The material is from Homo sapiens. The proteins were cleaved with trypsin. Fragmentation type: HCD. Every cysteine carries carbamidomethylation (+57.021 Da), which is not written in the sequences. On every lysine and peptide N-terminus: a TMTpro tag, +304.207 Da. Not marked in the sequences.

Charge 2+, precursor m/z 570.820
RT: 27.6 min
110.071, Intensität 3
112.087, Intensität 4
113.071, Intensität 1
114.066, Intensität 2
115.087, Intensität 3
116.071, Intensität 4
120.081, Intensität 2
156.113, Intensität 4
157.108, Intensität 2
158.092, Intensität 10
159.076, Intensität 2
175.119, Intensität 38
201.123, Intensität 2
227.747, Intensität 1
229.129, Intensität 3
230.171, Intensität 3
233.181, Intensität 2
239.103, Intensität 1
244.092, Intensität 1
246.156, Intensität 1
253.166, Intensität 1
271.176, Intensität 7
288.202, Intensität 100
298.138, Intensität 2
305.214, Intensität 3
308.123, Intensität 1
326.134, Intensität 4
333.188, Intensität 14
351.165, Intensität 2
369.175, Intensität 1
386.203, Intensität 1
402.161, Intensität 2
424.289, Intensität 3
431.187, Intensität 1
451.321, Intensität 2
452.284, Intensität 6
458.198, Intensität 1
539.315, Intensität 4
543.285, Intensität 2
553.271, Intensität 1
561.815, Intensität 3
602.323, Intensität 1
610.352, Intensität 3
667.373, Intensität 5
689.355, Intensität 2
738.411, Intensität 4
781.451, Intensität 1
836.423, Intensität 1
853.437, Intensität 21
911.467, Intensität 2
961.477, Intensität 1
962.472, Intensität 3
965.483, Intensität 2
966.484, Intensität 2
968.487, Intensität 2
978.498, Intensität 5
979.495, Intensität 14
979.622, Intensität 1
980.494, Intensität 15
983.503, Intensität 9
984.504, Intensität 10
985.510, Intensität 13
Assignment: FSAGADIR [99%]
Molecular formula: C44[13C]7H82N12[15N]2O15 | Share of listed intensity explained: 60% | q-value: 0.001 | Source protein: Peroxisomal bifunctional enzyme (EHHADH, Q08426) | Organism: Homo sapiens | Measured neutral mass: 1139.625 Da
Ions assigned: immonium R-NH3 = 112.087, immonium F = 120.081, y1-H2O = 157.108, y1-NH3 = 158.092, internal SA = 159.076, y1 = 175.119, internal GAD = 244.092, y2-NH3 = 271.176, y2 = 288.202, tag ion = 305.214, y3-NH3 = 386.203, a1 = 424.289, b1 = 452.284, b2 = 539.315, precursor-H2O^2+ = 561.815, y6 = 602.323, b3 = 610.352, b4 = 667.373, y7 = 689.355, b5 = 738.411, b6 = 853.437